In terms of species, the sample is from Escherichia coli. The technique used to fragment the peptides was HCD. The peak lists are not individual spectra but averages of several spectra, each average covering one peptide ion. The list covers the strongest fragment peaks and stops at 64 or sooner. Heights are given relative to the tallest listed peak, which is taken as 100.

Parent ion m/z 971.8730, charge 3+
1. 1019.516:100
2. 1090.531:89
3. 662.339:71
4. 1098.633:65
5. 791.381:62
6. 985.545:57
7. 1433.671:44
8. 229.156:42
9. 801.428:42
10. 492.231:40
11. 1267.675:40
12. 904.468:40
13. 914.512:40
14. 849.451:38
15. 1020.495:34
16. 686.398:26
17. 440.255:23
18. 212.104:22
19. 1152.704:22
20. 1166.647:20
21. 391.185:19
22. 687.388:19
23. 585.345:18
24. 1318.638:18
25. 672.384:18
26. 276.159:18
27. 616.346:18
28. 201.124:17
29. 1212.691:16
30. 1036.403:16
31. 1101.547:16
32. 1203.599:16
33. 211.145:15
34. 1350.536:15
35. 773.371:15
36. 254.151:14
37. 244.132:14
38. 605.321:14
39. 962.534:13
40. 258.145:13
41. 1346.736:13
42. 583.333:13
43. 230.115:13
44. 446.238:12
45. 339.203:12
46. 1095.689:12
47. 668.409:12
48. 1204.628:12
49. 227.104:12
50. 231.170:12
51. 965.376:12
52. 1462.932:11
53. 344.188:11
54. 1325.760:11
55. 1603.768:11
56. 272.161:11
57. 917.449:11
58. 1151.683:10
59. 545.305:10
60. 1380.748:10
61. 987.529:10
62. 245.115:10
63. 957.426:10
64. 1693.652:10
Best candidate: IGTITSLINDIAFQTNILALNAAVEAAR (0.90)
Modifications: none; Theoretical neutral mass: 2912.5971 Da; Matched intensity: 22%; Backbone bonds with an ion: 11 of 27; Source protein: Aerotaxis receptor (aer, P50466); Protein positions: 351-378; Organism: Escherichia coli; Residues the ladder does not order: I1-T3, I4-A12, F13-T15, N16-I17, E25-R28
Peak assignments: b3-H2O = 254.151; b3 = 272.161; y7++ = 344.188; y4 = 446.238; y5 = 545.305; y6 = 616.346; b7-H2O = 668.409; y7 = 687.388; y8 = 801.428; y9 = 914.512; y10 = 985.545; y11 = 1098.633; b12 = 1212.691; y13 = 1325.760